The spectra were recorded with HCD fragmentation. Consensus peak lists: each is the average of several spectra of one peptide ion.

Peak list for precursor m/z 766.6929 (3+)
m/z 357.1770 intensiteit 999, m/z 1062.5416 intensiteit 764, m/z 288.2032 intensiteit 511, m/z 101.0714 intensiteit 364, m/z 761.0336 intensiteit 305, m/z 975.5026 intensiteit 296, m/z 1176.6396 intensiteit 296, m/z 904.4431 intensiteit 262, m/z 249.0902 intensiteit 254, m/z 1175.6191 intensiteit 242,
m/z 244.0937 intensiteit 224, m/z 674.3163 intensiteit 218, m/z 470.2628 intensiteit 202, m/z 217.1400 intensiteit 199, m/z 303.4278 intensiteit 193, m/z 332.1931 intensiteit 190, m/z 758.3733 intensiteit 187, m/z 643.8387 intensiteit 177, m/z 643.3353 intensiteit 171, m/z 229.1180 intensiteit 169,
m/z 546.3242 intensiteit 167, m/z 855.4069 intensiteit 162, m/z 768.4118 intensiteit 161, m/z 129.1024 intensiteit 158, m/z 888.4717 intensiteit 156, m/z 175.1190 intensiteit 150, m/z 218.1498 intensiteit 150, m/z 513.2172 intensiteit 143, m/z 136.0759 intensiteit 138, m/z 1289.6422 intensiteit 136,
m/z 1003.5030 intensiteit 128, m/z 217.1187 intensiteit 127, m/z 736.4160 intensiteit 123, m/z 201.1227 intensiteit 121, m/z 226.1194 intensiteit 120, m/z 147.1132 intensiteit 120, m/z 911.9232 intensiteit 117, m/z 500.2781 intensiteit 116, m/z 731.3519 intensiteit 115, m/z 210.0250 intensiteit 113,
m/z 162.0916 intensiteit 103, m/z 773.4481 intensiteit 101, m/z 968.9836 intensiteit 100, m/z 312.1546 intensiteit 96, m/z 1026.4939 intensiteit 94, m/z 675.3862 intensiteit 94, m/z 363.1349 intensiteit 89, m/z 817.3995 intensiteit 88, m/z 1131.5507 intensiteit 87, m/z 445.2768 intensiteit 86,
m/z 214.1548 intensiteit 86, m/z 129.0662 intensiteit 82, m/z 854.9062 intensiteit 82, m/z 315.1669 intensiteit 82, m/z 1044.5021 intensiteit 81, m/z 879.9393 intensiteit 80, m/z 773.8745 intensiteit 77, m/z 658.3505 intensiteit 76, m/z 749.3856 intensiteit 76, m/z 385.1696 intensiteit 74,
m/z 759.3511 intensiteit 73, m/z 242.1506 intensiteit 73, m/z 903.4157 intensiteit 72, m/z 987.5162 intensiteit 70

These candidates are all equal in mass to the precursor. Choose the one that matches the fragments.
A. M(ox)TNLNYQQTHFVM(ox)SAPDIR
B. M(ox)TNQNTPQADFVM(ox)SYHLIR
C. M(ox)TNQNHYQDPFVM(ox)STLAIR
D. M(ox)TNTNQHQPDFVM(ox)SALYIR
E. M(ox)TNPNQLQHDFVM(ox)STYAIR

A, M(ox)TNLNYQQTHFVM(ox)SAPDIR. How many b and y ions does each candidate match? 10 for A, 5 for B, 5 for C, 4 for D and 4 for E.

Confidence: 99%
Fragment matches: 288.2032 (y2) | 101.0714 (imm Q) | 761.0336 (parent-NH3+++) | 904.4431 (y8) | 249.0902 (b2) | 855.4069 (y14++ M+1) | 175.1190 (y1) | 136.0759 (imm Y) | 1289.6422 (y11) | 911.9232 (y15++) | 500.2781 (y4) | 363.1349 (b3) | 854.9062 (y14++) | 879.9393 (y15-CH4SO++) | 658.3505 (y6) | 903.4157 (y15-NH3++) | 987.5162 (y9-CH4SO)